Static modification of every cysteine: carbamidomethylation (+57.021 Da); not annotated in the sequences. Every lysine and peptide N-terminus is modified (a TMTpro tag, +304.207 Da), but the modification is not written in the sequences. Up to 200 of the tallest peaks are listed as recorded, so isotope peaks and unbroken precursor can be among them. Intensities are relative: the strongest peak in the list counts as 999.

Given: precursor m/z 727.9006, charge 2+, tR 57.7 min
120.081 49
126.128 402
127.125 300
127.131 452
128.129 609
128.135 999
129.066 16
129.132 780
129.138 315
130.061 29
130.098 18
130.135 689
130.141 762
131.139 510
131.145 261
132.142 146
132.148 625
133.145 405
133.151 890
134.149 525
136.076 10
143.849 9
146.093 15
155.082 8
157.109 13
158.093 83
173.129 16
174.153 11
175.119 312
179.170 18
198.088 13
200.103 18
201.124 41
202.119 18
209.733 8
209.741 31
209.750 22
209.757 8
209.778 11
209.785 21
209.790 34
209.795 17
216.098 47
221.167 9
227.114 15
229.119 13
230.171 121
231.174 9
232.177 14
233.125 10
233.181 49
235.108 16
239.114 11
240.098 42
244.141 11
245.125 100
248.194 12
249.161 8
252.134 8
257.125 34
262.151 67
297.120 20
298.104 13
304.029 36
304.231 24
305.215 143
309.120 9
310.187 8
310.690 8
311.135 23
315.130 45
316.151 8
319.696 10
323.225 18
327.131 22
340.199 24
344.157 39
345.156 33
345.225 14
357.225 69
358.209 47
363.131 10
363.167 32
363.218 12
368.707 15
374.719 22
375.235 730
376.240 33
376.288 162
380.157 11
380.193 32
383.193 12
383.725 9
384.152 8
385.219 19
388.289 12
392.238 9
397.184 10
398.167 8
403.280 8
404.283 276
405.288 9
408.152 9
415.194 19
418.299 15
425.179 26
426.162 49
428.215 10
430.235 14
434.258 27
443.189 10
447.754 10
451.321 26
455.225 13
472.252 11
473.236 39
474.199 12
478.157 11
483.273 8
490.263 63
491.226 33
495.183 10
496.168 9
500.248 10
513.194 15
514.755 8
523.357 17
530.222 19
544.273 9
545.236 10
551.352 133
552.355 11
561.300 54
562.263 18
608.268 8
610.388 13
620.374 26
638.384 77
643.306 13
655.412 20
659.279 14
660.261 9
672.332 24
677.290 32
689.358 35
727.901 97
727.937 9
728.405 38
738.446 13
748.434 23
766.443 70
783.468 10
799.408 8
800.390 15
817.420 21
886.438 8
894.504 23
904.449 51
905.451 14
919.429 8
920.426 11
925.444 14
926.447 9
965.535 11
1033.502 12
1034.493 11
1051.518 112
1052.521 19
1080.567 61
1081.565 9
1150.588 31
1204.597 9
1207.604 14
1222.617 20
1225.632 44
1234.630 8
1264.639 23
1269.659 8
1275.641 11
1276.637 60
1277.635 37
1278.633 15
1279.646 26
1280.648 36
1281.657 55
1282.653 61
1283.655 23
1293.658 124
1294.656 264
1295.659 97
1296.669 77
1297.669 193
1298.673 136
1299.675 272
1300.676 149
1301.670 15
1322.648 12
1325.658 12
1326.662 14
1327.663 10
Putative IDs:
#1 VFSQQADLSR | high, 99%
Modified residues: only the fixed ones | Chemical formula: C57[13C]7H104N16[15N]2O20 | Mass error: +1.1 ppm | Cleavages seen: 9 of 9 | Measured neutral mass: 1453.787 Da | Residues the ladder does not order: none
Marked peaks: [(120.081, "imm(F)"), (126.128, "reporter ion"), (127.125, "reporter ion"), (127.131, "reporter ion"), (128.129, "reporter ion"), (128.135, "reporter ion"), (129.132, "reporter ion"), (129.138, "reporter ion"), (130.135, "reporter ion"), (130.141, "reporter ion"), (131.139, "reporter ion"), (131.145, "reporter ion"), (132.142, "reporter ion"), (132.148, "reporter ion"), (133.145, "reporter ion"), (133.151, "reporter ion"), (134.149, "reporter ion"), (157.109, "y1-H2O"), (158.093, "y1-NH3"), (173.129, "internal LS-CO"), (175.119, "y1"), (198.088, "internal SQ-H2O"), (200.103, "internal QA"), (201.124, "internal LS"), (216.098, "internal SQ"), (229.119, "internal DL"), (235.108, "internal FS"), (244.141, "y2-H2O"), (245.125, "y2-NH3"), (257.125, "internal QQ"), (262.151, "y2"), (305.215, "whole tag"), (315.130, "internal QAD"), (316.151, "internal DLS"), (344.157, "internal SQQ"), (345.156, "internal FSQ-H2O"), (357.225, "y3-H2O"), (358.209, "y3-NH3"), (363.167, "internal FSQ"), (375.235, "y3"), (376.240, "y3+i"), (376.288, "a1"), (404.283, "b1"), (405.288, "b1+i"), (415.194, "internal SQQA"), (428.215, "internal QADL"), (443.189, "internal QQAD"), (472.252, "y4-H2O"), (473.236, "y4-NH3"), (490.263, "y4"), (491.226, "internal FSQQ"), (523.357, "a2"), (544.273, "y5-NH3"), (551.352, "b2"), (552.355, "b2+i"), (561.300, "y5"), (610.388, "a3"), (620.374, "b3-H2O"), (638.384, "b3"), (672.332, "y6-NH3"), (689.358, "y6"), (727.901, "p²⁺"), (728.405, "p²⁺+i"), (738.446, "a4"), (748.434, "b4-H2O"), (766.443, "b4"), (799.408, "y7-H2O"), (800.390, "y7-NH3"), (817.420, "y7"), (886.438, "y8-H2O"), (894.504, "b5"), (904.449, "y8"), (905.451, "y8+i"), (965.535, "b6"), (1033.502, "y9-H2O"), (1034.493, "y9-NH3"), (1051.518, "y9"), (1052.521, "y9+i"), (1080.567, "b7"), (1081.565, "b7+i")]

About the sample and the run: Species: Rattus norvegicus. The sample: strain: Wistar (RjHan:WI), male; material: liver; fraction: 1. Enzymatic digestion was performed using trypsin. Instrument: Q Exactive HF, HCD.